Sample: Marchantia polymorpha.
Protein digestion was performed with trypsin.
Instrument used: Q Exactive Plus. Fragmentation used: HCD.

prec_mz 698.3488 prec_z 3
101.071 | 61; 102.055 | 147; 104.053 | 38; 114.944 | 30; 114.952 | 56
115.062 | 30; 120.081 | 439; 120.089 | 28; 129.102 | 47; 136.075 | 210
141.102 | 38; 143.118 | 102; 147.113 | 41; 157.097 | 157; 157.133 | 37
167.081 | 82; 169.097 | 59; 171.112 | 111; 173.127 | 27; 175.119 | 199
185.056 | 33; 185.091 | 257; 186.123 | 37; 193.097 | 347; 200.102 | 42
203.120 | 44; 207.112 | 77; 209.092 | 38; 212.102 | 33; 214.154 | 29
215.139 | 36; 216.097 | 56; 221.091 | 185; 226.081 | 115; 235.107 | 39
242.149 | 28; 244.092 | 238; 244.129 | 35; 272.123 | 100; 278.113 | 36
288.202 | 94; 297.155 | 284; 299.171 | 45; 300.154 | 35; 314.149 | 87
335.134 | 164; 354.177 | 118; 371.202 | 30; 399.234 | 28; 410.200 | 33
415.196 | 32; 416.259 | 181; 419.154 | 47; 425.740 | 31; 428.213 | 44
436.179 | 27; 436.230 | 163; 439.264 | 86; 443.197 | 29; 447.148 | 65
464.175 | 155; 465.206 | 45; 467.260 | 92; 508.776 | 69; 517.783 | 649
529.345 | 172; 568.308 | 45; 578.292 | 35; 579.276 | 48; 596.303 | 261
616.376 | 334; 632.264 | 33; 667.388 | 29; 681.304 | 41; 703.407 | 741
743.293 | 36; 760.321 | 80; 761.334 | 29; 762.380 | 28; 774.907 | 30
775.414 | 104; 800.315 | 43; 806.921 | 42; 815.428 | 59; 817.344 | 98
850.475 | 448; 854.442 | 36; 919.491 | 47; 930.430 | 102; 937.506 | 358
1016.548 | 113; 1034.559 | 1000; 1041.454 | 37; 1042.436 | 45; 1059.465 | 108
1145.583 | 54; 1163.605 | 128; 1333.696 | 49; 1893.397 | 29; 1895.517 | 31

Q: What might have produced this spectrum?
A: GYNEPAQGLEPSFSSIQLR (very high)

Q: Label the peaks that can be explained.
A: imm Q = 101.071; imm E = 102.055; imm F = 120.081; imm Y = 136.075; internal PA-CO = 141.102; internal GL-CO = 143.118; internal PS-CO = 157.097; internal PS-H2O = 167.081; internal PA = 169.097; internal GL = 171.112; y1 = 175.119; internal PS = 185.091; a2 = 193.097; internal AQ = 200.102; internal SF-CO = 207.112; internal IQ-CO = 214.154; internal NE-CO = 216.097; b2 = 221.091; internal NE-H2O = 226.081; internal SF = 235.107; internal IQ = 242.149; internal NE = 244.092; internal YN = 278.113; y2 = 288.202; internal PAQ = 297.155; internal QGL = 299.171; internal GLE = 300.154; b3 = 335.134; internal PAQG = 354.177; y3-NH3 = 399.234; y3 = 416.259; y7++ = 425.740; internal QGLE = 428.213; a4 = 436.179; b4-NH3 = 447.148; b4 = 464.175; internal PAQGL = 467.260; y9-H2O++ = 508.776; y9++ = 517.783; y4 = 529.345; internal PAQGLE = 596.303; y5 = 616.376; b6 = 632.264; y6 = 703.407; b7-NH3 = 743.293; b7 = 760.321; b8-NH3 = 800.315; y15-NH3++ = 806.921; y15++ = 815.428; b8 = 817.344; y7 = 850.475; y8-H2O = 919.491; b9 = 930.430; y8 = 937.506; y9-H2O = 1016.548; y9 = 1034.559; b10-H2O = 1041.454; b10-NH3 = 1042.436; b10 = 1059.465; y10-H2O = 1145.583; y10 = 1163.605; y12 = 1333.696

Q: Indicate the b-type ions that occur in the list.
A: b2, b3, b4, b6, b7, b8, b9 and b10.